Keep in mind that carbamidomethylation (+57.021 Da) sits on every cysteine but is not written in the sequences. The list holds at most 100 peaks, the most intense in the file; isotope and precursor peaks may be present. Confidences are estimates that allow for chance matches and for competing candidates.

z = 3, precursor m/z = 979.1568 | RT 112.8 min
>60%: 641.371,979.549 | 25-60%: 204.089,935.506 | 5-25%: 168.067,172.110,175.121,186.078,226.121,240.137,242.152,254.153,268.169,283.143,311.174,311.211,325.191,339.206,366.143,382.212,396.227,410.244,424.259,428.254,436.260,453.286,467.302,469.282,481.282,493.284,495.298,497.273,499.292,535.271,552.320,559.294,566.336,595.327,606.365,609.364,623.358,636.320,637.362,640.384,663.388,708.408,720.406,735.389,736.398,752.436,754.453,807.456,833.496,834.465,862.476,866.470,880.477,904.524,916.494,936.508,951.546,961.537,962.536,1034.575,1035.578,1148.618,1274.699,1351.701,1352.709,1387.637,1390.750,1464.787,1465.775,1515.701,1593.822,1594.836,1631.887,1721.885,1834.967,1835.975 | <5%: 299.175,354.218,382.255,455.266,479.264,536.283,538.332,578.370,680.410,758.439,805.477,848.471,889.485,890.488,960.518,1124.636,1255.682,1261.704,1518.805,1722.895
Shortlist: no confident match
Observed mass: 2934.449 Da

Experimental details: organism=Homo sapiens. Sample details: material: decellularized lung tissue. The digest was prepared with trypsin. Spectra were recorded on Orbitrap Fusion Lumos using HCD fragmentation.